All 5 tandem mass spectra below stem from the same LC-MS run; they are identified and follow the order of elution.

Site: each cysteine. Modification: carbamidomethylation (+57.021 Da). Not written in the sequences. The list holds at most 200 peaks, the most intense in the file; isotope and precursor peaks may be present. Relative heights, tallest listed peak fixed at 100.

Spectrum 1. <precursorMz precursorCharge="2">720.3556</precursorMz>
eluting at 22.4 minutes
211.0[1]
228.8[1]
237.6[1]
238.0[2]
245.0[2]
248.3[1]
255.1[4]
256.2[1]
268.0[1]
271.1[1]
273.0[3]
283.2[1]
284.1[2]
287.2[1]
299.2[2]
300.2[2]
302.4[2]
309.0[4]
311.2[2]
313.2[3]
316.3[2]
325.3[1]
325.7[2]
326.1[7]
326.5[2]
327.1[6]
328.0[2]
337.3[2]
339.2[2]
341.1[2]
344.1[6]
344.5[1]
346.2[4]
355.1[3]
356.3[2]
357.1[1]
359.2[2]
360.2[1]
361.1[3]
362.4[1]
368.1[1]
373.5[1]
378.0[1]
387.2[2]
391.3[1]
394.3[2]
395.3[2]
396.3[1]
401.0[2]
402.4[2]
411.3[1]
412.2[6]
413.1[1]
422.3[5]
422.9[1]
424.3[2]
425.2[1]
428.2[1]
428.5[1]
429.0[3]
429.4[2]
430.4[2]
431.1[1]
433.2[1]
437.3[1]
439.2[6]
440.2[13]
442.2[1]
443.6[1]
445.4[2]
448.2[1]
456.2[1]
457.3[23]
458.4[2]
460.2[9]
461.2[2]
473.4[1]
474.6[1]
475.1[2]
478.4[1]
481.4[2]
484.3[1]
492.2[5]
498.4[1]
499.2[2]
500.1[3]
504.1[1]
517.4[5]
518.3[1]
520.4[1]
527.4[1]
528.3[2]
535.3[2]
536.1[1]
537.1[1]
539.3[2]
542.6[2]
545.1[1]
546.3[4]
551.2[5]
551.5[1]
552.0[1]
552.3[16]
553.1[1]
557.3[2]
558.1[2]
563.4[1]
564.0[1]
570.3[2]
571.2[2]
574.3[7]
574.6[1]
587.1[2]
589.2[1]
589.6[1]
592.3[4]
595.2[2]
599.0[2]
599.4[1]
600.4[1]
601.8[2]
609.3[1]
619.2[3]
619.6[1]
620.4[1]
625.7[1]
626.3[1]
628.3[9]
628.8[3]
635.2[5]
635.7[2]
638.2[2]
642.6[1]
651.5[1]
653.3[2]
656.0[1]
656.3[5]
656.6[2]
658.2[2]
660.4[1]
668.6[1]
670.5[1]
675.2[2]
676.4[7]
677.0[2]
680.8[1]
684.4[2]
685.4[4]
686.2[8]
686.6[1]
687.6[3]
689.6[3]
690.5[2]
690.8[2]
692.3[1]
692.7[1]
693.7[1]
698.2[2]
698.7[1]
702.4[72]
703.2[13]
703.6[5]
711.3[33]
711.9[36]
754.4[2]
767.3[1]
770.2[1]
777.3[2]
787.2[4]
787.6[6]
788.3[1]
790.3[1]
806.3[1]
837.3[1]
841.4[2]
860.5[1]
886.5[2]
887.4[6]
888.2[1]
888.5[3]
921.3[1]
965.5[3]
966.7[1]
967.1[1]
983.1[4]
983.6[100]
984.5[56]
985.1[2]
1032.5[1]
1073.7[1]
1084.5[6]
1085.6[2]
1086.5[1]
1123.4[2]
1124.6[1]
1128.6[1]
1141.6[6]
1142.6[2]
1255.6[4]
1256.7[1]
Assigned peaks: 355.1 (y3), 686.2 (y6), 886.5 (y8), 983.6 (y9), 1084.5 (y10), 1141.6 (y11), 1255.6 (y12), 628.3 (y12++), 299.2 (b3), 457.3 (b5), 754.4 (b8), 965.5 (y9-H2O), 439.2 (b5-H2O), 440.2 (b5-NH3), 429.4 (a5), 711.3 (prec-H2O++), 458.4 (b5 M+1), 966.7 (y9-H2O M+1), 984.5 (y9 M+1), 1142.6 (y11 M+1), 1256.7 (y12 M+1)
Proposed peptide: AINGTPVTSDEHAK (prob. 99%)

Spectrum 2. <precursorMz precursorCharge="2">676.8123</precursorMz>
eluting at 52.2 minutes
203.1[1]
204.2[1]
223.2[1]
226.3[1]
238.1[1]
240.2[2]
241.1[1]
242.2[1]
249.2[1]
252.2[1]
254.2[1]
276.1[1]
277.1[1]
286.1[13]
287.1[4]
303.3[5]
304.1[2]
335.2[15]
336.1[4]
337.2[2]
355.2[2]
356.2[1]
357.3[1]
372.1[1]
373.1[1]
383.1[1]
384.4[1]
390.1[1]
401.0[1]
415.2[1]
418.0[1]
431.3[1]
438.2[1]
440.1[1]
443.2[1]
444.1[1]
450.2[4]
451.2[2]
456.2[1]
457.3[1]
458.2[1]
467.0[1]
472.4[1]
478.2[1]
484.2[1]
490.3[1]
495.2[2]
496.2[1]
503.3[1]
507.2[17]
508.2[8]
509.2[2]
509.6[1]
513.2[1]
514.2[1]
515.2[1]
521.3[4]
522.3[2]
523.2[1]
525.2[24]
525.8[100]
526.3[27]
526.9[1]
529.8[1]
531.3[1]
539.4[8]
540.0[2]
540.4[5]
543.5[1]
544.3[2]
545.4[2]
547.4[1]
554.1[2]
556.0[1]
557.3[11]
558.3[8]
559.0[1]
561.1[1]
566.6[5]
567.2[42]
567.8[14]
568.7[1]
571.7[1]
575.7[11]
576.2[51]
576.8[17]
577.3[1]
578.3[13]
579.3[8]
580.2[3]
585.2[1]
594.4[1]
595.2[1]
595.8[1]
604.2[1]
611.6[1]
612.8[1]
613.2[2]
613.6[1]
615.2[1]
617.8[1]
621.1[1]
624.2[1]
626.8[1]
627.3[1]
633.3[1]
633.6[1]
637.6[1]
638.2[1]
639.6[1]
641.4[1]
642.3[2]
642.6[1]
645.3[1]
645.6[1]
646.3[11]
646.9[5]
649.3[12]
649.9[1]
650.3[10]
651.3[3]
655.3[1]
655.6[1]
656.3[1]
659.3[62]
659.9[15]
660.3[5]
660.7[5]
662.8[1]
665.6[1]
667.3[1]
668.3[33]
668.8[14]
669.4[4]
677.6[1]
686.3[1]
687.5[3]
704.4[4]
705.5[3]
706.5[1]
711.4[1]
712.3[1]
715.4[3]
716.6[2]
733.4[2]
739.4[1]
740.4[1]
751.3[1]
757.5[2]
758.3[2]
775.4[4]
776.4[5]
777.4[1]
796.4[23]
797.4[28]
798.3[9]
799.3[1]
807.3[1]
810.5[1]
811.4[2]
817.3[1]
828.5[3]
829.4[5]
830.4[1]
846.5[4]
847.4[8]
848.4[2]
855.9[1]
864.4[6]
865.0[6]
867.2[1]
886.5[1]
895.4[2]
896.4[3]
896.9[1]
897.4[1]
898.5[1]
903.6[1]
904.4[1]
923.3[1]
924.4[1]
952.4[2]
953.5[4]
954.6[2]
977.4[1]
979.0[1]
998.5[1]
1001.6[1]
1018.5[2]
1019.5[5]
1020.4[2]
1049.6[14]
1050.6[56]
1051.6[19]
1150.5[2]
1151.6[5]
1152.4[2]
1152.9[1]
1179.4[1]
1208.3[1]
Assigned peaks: 335.2 (y2), 450.2 (y3), 507.2 (y4), 578.3 (y5), 649.3 (y6), 796.4 (y7), 952.4 (y9), 1049.6 (y10), 525.2 (y10++), 576.2 (y11++), 557.3 (b6), 704.4 (b7), 775.4 (b8), 846.5 (b9), 1018.5 (b11), 286.1 (b3-H2O), 539.4 (b6-H2O), 757.5 (b8-H2O), 828.5 (b9-H2O), 668.3 (prec-H2O++)
Proposed peptide: TTTPGVFAAGDCR (prob. 99%)

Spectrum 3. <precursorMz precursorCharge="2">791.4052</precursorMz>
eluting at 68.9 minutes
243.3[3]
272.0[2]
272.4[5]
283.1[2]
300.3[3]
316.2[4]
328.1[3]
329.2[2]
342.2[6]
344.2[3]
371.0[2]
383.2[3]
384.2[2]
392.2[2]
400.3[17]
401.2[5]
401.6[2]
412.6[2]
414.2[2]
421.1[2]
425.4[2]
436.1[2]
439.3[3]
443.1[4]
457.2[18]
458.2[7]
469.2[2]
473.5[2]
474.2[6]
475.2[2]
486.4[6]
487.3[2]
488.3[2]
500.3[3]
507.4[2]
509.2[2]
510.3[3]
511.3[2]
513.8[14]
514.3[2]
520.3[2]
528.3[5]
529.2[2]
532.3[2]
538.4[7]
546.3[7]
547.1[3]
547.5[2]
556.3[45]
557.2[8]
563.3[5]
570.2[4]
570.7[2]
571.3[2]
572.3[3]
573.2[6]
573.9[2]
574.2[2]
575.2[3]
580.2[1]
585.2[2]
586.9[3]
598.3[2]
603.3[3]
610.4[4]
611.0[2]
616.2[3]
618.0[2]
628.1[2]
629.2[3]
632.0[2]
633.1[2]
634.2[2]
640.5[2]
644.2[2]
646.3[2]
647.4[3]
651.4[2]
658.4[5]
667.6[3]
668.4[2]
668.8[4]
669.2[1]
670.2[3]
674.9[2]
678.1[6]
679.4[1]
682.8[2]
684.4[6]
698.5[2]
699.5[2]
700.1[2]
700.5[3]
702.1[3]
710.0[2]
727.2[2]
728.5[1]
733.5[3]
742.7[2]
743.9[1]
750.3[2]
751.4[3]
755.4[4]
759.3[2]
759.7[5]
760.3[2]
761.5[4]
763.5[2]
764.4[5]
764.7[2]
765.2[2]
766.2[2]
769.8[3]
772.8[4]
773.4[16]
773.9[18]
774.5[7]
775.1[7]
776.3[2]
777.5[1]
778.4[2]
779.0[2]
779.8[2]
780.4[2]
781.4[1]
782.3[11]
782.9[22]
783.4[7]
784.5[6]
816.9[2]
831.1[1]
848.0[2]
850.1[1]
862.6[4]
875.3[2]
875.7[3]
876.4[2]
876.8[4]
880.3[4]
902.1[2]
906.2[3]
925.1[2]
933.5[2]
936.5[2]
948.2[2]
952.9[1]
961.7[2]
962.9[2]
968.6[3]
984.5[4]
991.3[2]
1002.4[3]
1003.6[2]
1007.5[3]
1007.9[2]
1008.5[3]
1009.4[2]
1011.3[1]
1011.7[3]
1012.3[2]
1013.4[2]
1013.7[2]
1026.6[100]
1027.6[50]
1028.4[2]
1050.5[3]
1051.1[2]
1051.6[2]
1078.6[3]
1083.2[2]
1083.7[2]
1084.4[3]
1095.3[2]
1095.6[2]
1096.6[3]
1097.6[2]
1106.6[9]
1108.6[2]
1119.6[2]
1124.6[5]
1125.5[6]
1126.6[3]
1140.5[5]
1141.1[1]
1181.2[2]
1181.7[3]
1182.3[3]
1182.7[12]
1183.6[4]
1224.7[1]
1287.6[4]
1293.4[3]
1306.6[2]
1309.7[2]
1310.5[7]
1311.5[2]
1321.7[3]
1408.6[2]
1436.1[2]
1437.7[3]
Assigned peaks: 474.2 (y4), 575.2 (y5), 1026.6 (y10), 513.8 (y10++), 1125.5 (y11), 328.1 (b3), 457.2 (b4), 556.3 (b5), 750.3 (b7), 1007.5 (b10), 439.3 (b4-H2O), 528.3 (a5), 782.3 (prec-H2O++), 458.2 (b4 M+1), 475.2 (y4 M+1), 557.2 (b5 M+1), 1027.6 (y10 M+1), 1126.6 (y11 M+1)
Proposed peptide: DVIEVPPDAATPTTR (prob. 99%)

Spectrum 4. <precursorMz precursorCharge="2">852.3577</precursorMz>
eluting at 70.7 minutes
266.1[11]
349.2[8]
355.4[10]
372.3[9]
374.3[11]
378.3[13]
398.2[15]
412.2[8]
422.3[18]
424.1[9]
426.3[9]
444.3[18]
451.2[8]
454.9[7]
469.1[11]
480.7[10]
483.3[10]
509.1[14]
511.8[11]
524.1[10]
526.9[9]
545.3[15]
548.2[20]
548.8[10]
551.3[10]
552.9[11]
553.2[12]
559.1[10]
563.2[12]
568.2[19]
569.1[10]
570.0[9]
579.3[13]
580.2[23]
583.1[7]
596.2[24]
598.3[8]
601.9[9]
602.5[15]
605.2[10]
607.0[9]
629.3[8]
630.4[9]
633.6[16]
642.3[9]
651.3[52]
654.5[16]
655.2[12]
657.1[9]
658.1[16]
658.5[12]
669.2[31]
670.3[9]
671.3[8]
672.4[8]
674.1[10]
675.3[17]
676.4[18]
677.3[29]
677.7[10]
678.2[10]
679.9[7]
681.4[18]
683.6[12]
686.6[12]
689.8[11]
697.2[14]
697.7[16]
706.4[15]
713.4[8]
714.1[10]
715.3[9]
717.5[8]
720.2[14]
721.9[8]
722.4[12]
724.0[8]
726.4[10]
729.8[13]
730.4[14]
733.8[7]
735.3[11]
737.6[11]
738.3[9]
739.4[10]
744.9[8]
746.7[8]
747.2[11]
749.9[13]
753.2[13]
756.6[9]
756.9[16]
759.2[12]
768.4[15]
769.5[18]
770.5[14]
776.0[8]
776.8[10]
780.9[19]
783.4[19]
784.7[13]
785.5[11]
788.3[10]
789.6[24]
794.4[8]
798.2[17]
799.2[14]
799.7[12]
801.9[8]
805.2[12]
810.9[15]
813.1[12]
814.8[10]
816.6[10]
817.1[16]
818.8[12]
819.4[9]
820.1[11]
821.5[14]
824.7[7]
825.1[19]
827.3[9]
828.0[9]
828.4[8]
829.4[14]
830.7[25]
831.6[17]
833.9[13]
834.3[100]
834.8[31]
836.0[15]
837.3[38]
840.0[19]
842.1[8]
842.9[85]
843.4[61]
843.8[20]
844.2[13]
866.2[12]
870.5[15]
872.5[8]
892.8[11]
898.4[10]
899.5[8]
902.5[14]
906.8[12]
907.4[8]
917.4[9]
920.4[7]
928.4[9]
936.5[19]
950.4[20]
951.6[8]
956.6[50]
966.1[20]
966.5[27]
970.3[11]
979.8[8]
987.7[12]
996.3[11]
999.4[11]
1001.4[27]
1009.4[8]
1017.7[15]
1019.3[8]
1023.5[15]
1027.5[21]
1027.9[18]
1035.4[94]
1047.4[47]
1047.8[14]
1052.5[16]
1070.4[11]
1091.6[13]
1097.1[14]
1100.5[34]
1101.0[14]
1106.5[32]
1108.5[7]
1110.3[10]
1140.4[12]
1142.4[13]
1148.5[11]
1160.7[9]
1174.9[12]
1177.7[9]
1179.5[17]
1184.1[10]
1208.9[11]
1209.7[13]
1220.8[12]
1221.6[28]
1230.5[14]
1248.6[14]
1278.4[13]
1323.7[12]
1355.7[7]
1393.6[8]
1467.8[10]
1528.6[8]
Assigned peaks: 349.2 (y3), 548.2 (y5), 677.3 (y6), 1035.4 (y9), 1106.5 (y10), 1248.6 (y12), 669.2 (b6), 1027.5 (b9), 1355.7 (b12), 509.1 (b4-H2O), 580.2 (b5-H2O), 651.3 (b6-H2O), 837.3 (b7-H2O), 1009.4 (b9-H2O), 842.9 (prec-H2O++), 670.3 (b6 M+1)
Proposed peptide: EYYAAAWGDEAQSDK (prob. 90%)

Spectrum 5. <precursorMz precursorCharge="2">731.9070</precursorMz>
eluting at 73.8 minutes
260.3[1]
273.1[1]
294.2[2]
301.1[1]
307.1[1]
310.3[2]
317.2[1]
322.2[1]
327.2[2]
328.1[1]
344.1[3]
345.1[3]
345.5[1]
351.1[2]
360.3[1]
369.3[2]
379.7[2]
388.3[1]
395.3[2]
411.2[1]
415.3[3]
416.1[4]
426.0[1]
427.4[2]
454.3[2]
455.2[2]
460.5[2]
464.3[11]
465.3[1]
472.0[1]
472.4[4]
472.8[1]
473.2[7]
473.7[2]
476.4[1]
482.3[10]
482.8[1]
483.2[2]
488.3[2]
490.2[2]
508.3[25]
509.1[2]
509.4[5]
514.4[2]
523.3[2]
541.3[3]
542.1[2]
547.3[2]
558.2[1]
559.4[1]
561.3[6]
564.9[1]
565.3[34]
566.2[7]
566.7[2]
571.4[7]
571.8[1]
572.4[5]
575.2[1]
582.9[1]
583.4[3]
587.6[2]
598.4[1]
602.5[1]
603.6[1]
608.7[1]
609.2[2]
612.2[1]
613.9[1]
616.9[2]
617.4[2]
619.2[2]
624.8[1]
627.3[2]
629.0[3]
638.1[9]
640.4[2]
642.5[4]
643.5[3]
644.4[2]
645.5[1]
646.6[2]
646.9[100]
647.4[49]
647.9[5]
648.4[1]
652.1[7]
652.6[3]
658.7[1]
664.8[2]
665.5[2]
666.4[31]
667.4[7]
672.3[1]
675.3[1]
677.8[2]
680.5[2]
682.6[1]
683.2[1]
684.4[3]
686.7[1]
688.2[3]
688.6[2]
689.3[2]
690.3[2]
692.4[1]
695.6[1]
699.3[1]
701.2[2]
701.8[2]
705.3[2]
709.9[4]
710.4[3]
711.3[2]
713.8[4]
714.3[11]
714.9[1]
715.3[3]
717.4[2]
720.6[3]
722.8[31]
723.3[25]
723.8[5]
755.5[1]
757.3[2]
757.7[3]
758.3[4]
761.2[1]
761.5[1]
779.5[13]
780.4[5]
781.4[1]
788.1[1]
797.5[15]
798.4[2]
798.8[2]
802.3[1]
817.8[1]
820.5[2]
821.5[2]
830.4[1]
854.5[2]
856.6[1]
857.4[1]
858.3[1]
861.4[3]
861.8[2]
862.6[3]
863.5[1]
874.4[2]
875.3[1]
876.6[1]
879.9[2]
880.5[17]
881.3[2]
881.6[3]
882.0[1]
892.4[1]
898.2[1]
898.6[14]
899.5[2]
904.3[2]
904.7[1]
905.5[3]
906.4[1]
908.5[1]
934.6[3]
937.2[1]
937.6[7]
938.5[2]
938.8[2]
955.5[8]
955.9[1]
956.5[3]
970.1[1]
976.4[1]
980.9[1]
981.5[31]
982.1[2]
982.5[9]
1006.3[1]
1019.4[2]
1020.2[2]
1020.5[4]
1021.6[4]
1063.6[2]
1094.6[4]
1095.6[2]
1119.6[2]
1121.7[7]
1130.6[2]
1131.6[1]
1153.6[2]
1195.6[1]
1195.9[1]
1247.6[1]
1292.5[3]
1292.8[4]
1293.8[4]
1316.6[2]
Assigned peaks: 508.3 (y4), 565.3 (y5), 666.4 (y6), 880.5 (y8), 981.5 (y9), 1094.6 (y10), 1292.8 (y12), 646.9 (y12++), 482.3 (b5), 583.4 (b6), 684.4 (b7), 797.5 (b8), 898.6 (b9), 1153.6 (b12), 547.3 (y5-H2O), 638.1 (y12-H2O++), 464.3 (b5-H2O), 937.6 (b10-H2O), 779.5 (y7 or b8-H2O), 722.8 (prec-H2O++), 465.3 (b5-H2O M+1), 509.1 (y4 M+1), 566.2 (y5 M+1), 667.4 (y6 M+1), 798.4 (b8 M+1), 899.5 (b9 M+1), 938.5 (b10-H2O M+1), 1095.6 (y10 M+1), 1293.8 (y12 M+1)
Proposed peptide: VAPTITTLTGPTYK (prob. 99%)

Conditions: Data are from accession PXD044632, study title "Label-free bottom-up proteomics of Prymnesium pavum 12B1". Sample from Prymnesium parvum. The proteins underwent trypsin digestion. MS2 spectra: CID, acquired on Orbitrap Fusion. Fragments were measured at unit resolution, so match them within 0.5 m/z.